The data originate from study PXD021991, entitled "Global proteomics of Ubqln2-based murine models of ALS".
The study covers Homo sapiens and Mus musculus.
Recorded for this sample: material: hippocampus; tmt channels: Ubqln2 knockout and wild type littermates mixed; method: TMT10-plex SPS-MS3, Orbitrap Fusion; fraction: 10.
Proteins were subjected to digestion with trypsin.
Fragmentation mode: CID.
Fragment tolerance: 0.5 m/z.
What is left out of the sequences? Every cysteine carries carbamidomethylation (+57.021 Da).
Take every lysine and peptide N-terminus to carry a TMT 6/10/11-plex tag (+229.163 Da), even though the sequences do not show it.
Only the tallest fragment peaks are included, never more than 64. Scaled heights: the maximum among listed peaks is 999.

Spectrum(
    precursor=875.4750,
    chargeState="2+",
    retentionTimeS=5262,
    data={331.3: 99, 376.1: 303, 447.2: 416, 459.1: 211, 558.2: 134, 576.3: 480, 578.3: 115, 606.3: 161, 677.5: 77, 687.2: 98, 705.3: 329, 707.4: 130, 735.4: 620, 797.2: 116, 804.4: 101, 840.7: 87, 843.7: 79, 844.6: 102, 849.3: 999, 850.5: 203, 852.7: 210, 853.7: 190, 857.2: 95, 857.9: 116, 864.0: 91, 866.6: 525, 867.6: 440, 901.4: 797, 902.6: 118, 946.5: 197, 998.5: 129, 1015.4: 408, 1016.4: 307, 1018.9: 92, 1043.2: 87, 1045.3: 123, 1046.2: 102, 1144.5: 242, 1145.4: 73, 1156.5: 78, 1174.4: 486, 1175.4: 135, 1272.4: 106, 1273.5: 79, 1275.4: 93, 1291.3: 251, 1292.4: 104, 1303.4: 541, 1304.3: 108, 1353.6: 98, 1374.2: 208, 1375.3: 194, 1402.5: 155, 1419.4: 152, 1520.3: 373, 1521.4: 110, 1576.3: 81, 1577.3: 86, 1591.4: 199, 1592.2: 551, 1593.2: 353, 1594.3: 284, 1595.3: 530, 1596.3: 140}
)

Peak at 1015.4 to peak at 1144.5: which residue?
Observed 129.1, residue mass 129.0, matched to glutamate (E).

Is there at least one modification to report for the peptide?
No reportable modification.

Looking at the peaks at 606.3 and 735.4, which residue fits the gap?
The residue matching the gap of 129.1 is glutamate (E), residue mass 129.0.

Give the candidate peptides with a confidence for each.
TQFENPVEEAK (99%)

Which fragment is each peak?
376.1 is y1, 447.2 is y2, 576.3 is y3, 705.3 is y4, 804.4 is y5, 901.4 is y6, 1015.4 is y7, 1144.5 is y8, 459.1 is b2, 606.3 is b3, 735.4 is b4, 849.3 is b5, 1045.3 is b7, 1174.4 is b8, 1303.4 is b9, 558.2 is y3-H2O, 687.2 is y4-H2O, 998.5 is y7-NH3, 1156.5 is b8-H2O, 578.3 is a3, 866.6 is precursor-H2O++, 902.6 is y6 isotope, 1016.4 is y7 isotope, 1046.2 is b7 isotope, 1145.4 is y8 isotope, 1175.4 is b8 isotope, 1304.3 is b9 isotope

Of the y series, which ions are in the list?
y1, y2, y3, y4, y5, y6, y7 and y8.

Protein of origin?
Membrane-associated guanylate kinase, WW and PDZ domain-containing protein 3 (MAGI3, Q5TCQ9, Homo sapiens), residues 365 to 375; the same sequence is also encoded elsewhere (other genes: 1).

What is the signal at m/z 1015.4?
m/z 1015.4 is y7: the last 7 residues (NPVEEAK), charge 1+.

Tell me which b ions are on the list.
b2, b3, b4, b5, b7, b8 and b9.